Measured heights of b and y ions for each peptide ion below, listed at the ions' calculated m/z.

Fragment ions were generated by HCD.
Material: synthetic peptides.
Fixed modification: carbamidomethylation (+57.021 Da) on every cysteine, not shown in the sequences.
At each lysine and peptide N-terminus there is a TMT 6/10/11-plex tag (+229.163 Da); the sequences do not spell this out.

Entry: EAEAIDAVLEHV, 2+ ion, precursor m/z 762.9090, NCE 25
704.370   100 = b11^2
255.145   76 = y2
1270.673   43 = b10
384.188   25 = y3
1028.546   23 = b8
858.441   21 = b6
497.272   19 = y4
1141.630   17 = b9
667.377   14 = y6
929.478   11 = b7
743.414   5 = b5
359.213   4 = b1
559.292   4 = b3
596.340   3 = y5
630.330   3 = b4
430.250   2 = b2
782.404   2 = y7
966.525   2 = y9
1166.605   2 = y11

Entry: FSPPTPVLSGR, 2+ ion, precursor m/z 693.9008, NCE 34
464.271   100 = b2
377.239   82 = b1
923.531   64 = y9
1010.563   45 = y10
759.424   27 = b5
175.119   18 = y1
462.269   18 = y9^2
826.478   18 = y8
628.378   9 = y6
955.545   9 = b7

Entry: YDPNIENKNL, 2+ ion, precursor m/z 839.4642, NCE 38
508.260   100 = b2
393.234   25 = b1
1170.668   20 = y8
717.446   12 = y4
719.356   10 = b4
846.488   9 = y5
603.403   8 = y3
961.483   5 = b6
832.440   4 = b5
716.895   3 = b8^2
773.917   3 = b9^2
959.572   3 = y6
605.313   2 = b3
1073.615   2 = y7
1075.526   2 = b7
1285.695   2 = y9

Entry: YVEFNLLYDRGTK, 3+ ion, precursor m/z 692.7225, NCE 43
393.234   100 = b1
621.345   92 = b3
882.456   86 = b5
345.727   74 = y4^2
534.345   64 = y3
492.302   48 = b2
768.413   42 = b4
376.276   41 = y1
995.540   24 = b6
477.323   18 = y2
728.411   15 = y10^2
842.467   15 = y12^2
690.446   14 = y4
968.536   10 = y6
792.933   8 = y11^2
597.856   7 = y8^2
1081.620   7 = y7
484.772   6 = y6^2
1108.624   6 = b7
1308.747   6 = y9
403.240   5 = y5^2
805.473   5 = y5
1194.704   5 = y8
654.877   4 = y9^2
771.911   4 = b10^2
1386.714   4 = b9
541.314   3 = y7^2
1455.816   3 = y10
1584.858   2 = y11

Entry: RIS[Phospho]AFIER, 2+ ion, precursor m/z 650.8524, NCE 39
175.119   100 = y1
386.271   33 = b1
635.351   12 = y5
304.162   9 = y2
417.246   5 = y3
564.314   5 = y4
499.355   3 = b2

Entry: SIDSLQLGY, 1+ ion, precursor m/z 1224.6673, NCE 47
545.313   100 = b3
317.202   52 = b1
632.345   23 = b4
430.286   14 = b2
182.081   2 = y1
745.429   2 = b5

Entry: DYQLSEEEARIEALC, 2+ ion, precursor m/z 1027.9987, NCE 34
345.197   100 = b1
636.319   51 = b3
508.260   32 = b2
179.048   31 = y1
832.435   26 = y7
846.918   26 = b12^2
749.403   24 = b4
882.436   19 = b13^2
292.133   18 = y2
938.978   16 = b14^2
725.854   15 = b10^2
1306.594   15 = y11
836.435   12 = b5
965.478   12 = b6
1094.520   10 = b7
1419.678   10 = y12
1223.563   9 = b8
961.477   8 = y8
1090.520   8 = y9
1710.800   7 = y14
761.397   4 = y6
782.396   4 = b11^2
1219.562   4 = y10
1294.600   4 = b9
1547.737   4 = y13
363.170   3 = y3
492.212   1 = y4
1692.828   1 = b12

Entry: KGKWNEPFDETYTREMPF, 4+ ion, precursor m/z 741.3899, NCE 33
597.345   100 = b9^3
263.139   83 = y2
477.629   83 = b6^3
509.980   42 = b7^3
715.940   42 = b6^2
640.359   33 = b10^3
900.807   33 = b16^3
434.615   25 = b5^3
559.003   25 = b8^3
780.371   25 = y6
857.127   25 = b15^3
895.514   25 = b9^2
943.434   25 = y7
1044.482   25 = y8
674.042   17 = b11^3
1173.525   17 = y9
1288.551   17 = y10
166.086   8 = y1
651.419   8 = b5^2
728.396   8 = b12^3

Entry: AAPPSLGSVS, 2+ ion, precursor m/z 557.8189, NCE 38
653.382   100 = b5
372.244   91 = b2
301.207   15 = b1
469.297   15 = b3
823.488   13 = b7
766.466   12 = b6
205.118   11 = y2
910.520   10 = b8

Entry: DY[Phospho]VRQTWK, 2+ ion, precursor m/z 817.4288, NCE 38
645.334   100 = y7^2
376.276   84 = y1
345.197   52 = b1
562.355   40 = y2
791.461   35 = y4
663.403   32 = y3
588.227   21 = b2
843.396   21 = b4
687.295   14 = b3
474.285   11 = y5^2
1289.661   9 = y7
523.819   8 = y6^2
629.795   8 = b7^2
947.562   7 = y5
971.455   7 = b5
1046.631   6 = y6
1258.582   6 = b7